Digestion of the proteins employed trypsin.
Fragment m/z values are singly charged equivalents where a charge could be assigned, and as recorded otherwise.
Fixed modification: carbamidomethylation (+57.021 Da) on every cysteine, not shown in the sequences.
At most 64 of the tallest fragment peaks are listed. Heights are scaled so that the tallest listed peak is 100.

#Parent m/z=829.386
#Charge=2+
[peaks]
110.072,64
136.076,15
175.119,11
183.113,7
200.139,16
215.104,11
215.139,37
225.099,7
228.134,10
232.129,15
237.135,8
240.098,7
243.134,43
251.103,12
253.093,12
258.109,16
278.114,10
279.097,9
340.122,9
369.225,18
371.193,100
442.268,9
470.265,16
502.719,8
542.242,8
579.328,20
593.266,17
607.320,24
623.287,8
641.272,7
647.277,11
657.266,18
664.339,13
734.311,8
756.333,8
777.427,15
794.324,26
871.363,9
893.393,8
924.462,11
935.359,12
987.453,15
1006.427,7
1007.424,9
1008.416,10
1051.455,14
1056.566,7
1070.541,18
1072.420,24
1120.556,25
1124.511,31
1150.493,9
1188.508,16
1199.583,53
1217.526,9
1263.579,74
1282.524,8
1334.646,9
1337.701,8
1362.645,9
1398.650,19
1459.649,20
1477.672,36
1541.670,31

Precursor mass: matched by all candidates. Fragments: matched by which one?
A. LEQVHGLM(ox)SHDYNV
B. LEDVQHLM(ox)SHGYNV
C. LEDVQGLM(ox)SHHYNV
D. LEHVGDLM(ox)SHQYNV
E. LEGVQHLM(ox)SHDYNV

Choose A, LEQVHGLM(ox)SHDYNV.

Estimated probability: 0.99
What each peak is:
mz,ion
110.072,H immonium
136.076,Y immonium
200.139,int(QV-CO)
215.104,y2-NH3
215.139,a2
225.099,int(SH)
228.134,int(QV)
232.129,y2
237.135,int(VH)
240.098,int(EQ-H2O)
243.134,b2
251.103,int(DY-CO)
253.093,int(HD)
258.109,int(EQ)
278.114,int(YN)
279.097,int(DY)
371.193,b3
442.268,a4
470.265,b4
579.328,a5
607.320,b5
623.287,b11-H2O^2
647.277,y5
664.339,b6
734.311,y6
777.427,b7
924.462,b8
987.453,y9-CH4SO
1051.455,y9
1124.511,y10-CH4SO
1188.508,y10
1199.583,b11-CH4SO
1263.579,b11
1362.645,b12-CH4SO